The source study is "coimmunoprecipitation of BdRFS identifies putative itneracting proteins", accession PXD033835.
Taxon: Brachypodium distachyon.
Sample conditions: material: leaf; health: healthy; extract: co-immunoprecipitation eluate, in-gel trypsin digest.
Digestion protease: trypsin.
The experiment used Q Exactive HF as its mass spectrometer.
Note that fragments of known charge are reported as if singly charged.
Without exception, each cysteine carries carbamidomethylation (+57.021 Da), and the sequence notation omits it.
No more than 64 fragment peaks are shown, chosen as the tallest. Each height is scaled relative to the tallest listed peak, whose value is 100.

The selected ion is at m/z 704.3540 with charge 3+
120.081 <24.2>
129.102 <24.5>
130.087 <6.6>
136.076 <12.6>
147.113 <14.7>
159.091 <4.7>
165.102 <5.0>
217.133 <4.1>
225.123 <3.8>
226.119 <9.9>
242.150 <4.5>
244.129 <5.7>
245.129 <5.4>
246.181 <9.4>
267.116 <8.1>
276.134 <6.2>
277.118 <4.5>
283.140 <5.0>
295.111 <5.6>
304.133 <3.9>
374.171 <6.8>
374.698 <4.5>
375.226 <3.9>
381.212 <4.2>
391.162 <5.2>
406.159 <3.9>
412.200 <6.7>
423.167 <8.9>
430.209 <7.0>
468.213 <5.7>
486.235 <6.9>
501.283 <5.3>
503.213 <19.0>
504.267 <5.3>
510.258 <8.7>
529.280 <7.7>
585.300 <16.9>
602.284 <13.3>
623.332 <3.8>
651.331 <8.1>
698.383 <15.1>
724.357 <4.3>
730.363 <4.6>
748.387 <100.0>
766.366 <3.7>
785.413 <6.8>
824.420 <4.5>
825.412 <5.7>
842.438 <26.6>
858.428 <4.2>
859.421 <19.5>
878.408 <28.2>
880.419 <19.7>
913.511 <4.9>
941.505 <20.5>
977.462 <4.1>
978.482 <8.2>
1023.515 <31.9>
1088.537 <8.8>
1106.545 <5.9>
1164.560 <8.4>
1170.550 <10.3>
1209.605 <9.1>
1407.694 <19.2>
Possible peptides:
- GGNKEVLSGVM(ox)FQPFEEVK | secure
PTMs: oxidation on M11 | Calculated monoisotopic mass: 2110.0405 Da | Matched intensity: 73% | Backbone bonds with an ion: 13 of 18 | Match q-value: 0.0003 | Source protein: Ferritin (LOC100837024, I1IV67) | Species: Brachypodium distachyon
Peaks accounted for:
147.113  y1
246.181  y2
375.226  y3
504.267  y4
651.331  y5
748.387  y6
374.698  y6²⁺
1023.515  y8
1170.550  y9
486.235  b5
585.300  b6
698.383  b7
785.413  b8
842.438  b9
941.505  b10
1088.537  b11
129.102  y1-H2O
130.087  y1-NH3
858.428  y7-H2O
859.421  y7-NH3
430.209  y7-NH3²⁺
1106.545  y9-CH4SO
824.420  b9-H2O
825.412  b9-NH3
913.511  a10
217.133  int PF-CO
226.119  int QP
244.129  int SGV
245.129  int PF
267.116  int M(ox)F-CO
276.134  int FQ
277.118  int FE
295.111  int M(ox)F
304.133  int GVM(ox)
374.171  int PFE
391.162  int SGVM(ox)
406.159  int FEE
423.167  int M(ox)FQ
503.213  int PFEE
602.284  int PFEEV
120.081  Imm-F